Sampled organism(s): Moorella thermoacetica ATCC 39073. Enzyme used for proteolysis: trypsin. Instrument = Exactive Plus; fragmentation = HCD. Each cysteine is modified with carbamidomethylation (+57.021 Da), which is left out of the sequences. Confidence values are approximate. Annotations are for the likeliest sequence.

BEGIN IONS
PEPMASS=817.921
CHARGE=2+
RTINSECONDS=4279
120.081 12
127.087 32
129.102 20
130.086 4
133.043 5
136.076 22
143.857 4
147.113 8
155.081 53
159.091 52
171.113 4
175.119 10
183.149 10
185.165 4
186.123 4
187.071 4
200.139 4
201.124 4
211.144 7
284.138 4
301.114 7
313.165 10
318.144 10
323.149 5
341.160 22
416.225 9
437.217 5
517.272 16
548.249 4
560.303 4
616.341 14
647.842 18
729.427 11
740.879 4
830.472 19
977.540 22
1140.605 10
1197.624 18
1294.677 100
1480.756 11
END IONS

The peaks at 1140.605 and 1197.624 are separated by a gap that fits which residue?
Gap of 57.019 observed, consistent with residue mass 57.021 for glycine (G).

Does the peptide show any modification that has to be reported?
No.

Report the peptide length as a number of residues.
15 residues in total.

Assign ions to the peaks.
120.081	immonium F
127.087	a2+
136.076	immonium Y
155.081	b2+
159.091	immonium W
175.119	y1+
201.124	internal-VT
284.138	internal-PW
313.165	a3+
318.144	internal-PGY
323.149	b3-H2O+
341.160	b3+
416.225	y4+
517.272	y5+
616.341	y6+
647.842	y12++
729.427	y7+
740.879	y13++
830.472	y8+
977.540	y9+
1140.605	y10+
1197.624	y11+
1294.677	y12+
1480.756	y13+

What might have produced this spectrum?
GPWPGYFTLVTGPSR
Estimated confidence: 0.99
Close rivals: n/a

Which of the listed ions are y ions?
y1, y4, y5, y6, y7, y8, y9, y10, y11, y12 and y13.

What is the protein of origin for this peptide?
LUD domain-containing protein (Moth_2306, Q2RG46), residues 140 to 154 (other genes whose proteins hold it: 1).

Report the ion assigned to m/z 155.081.
At m/z 155.081: b2+, corresponding to the first 2 residues (GP), charge 1+.